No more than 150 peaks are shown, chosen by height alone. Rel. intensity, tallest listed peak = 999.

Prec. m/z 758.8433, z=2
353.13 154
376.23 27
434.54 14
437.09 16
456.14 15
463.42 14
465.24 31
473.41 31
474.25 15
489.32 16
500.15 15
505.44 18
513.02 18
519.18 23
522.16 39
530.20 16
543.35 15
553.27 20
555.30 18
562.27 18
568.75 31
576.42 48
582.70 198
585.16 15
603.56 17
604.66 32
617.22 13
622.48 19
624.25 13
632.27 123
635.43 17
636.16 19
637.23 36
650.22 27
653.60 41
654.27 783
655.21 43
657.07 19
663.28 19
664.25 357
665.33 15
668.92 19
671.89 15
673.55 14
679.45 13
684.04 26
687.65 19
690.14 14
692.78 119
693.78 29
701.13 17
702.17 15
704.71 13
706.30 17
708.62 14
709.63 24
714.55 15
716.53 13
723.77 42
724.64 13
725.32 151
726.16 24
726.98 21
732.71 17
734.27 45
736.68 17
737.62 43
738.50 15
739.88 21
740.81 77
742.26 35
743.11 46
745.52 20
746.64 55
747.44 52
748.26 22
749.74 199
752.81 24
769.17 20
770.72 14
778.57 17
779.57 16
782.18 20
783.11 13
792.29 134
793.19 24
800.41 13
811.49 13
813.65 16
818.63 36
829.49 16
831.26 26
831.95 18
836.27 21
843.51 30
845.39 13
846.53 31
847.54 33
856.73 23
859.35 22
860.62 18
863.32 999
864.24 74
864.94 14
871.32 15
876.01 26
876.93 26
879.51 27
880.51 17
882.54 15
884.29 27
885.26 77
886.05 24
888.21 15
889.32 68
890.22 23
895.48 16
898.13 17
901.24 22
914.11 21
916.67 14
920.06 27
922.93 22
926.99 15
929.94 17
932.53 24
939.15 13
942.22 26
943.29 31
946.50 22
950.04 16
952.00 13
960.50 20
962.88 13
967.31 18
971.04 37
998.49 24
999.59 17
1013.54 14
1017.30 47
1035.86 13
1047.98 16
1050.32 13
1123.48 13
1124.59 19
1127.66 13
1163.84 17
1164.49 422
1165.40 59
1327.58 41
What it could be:
1. [+229.1629]-C[+57.0215]EIC[+57.0215]APGFYGN (99%)
Chemical formula: C63[13C]4H98N15[15N]O20S2
Mass error: +2.1 ppm
Explained intensity: 49%
Bonds covered: 7 of 10
Precursor neutral mass: 1515.672 Da
Peak labels:
- 353.13: y3
- 519.18: b2
- 632.27: b3
- 637.23: y6-NH3
- 654.27: y6
- 655.21: y6 13C
- 725.32: y7
- 726.16: y7 13C
- 749.74: precursor-H2O(2+)
- 792.29: b4
- 793.19: b4 13C
- 863.32: b5
- 864.24: b5 13C
- 885.26: y8
- 960.50: b6
- 1164.49: b8
- 1165.40: b8 13C
- 1327.58: b9

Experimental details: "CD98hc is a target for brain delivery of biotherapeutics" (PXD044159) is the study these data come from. Derived from Homo sapiens. Proteins were proteolysed with trypsin. How were the spectra acquired? On Orbitrap Fusion, using CID. Expect fragment mass errors of up to 0.5 m/z.